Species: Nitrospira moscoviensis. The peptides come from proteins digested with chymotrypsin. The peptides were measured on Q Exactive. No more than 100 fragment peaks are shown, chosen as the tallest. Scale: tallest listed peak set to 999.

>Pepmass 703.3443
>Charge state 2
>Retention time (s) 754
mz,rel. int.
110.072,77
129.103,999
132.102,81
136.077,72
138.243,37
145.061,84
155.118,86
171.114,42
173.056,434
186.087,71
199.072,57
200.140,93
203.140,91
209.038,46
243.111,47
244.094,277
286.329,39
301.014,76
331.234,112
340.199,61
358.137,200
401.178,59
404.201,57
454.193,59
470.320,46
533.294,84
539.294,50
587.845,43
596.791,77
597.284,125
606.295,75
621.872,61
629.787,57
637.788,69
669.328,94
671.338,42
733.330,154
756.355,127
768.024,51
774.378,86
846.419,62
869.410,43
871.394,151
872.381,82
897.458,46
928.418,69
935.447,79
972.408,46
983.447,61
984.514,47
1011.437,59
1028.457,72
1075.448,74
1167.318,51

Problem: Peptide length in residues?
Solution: Its length is 13 residues.

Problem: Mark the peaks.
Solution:
y1+ 132.102
a2+ 145.061
b2+ 173.056
y2+ 203.140
internal GAN 243.111
b3+ 244.094
y3+ 331.234
b4+ 358.137
internal ERN[Deamidated] 401.178
b5-NH3+ 454.193
b12++ 637.788
b8+ 871.394
b9+ 928.418
b10+ 1075.448

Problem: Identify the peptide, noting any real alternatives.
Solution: DGANIERN[Deamidated]GM[Oxidation]KAL [secure]

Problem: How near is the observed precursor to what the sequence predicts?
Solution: Theory gives m/z 703.3406; the error is then +5.2 ppm.

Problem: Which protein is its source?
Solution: Putative Nitrite oxidoreductase, membrane subunit (NITMOv2_3624, A0A0K2GGE5), residues 296 to 308.

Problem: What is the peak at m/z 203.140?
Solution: That's y2+ at m/z 203.140, in other words the last 2 residues (AL), charge 1+.

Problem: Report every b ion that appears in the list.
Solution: b2, b3, b4, b8, b9, b10 and b12.